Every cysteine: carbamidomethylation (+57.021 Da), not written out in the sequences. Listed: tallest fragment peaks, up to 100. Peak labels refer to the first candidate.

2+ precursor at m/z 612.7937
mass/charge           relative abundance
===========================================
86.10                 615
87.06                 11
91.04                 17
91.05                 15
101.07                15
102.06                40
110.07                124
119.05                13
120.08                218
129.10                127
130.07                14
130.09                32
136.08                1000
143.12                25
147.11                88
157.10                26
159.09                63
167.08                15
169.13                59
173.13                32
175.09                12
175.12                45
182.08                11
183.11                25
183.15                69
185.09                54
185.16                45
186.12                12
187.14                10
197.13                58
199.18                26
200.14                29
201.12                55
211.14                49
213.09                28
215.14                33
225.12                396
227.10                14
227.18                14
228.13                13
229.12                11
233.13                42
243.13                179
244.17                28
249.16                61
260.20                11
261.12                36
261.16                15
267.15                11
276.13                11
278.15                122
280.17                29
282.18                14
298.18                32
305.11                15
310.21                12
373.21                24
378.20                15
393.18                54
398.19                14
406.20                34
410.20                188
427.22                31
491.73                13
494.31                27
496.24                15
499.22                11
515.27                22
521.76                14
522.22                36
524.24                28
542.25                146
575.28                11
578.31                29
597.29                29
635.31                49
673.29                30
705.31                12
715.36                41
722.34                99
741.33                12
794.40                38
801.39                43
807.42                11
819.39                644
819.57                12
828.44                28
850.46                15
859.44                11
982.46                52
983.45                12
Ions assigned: 147.11 is y1 | 278.15 is y2 | 393.18 is y3 | 522.22 is y4 | 635.31 is y5 | 722.34 is y6 | 819.39 is y7 | 410.20 is y7²⁺ | 982.46 is y8 | 491.73 is y8²⁺ | 243.13 is b2 | 406.20 is b3 | 129.10 is y1-H2O | 130.09 is y1-NH3 | 705.31 is y6-NH3 | 801.39 is y7-H2O | 225.12 is b2-H2O | 102.06 is a1 | 215.14 is a2 | 378.20 is a3 | 157.10 is int PS-CO | 167.08 is int PS-H2O | 173.13 is int SL-CO | 183.11 is int SL-H2O | 185.09 is int PS | 201.12 is int SL | 233.13 is int YP-CO | 261.12 is int YP | 280.17 is int PSL-H2O | 298.18 is int PSL | 427.22 is int PSLE | 542.25 is int PSLED | 673.29 is int PSLEDM | 86.10 is imm L/I | 136.08 is imm Y
Best candidate: [+42.0106]-SLYPSLEDMK
Est. probability: 0.99
PTMs: acetylation on the N-terminus
Chemical formula: C54H85N11O19S
Error: -1.3 ppm
Explained intensity: 73%
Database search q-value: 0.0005
Source protein: PDZ domain-containing protein (PSYICH_LOCUS1453, A0A9P0CIG3)
Position in protein: 2-11
Taxon: Psylliodes chrysocephalus
Observed mass: 1223.573 Da

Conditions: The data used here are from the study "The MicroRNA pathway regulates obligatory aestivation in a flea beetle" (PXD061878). The sample comes from Psylliodes chrysocephalus. Sample details: material: whole body, adult females (pool of 4). The digestion used trypsin. Acquired on Q Exactive with HCD.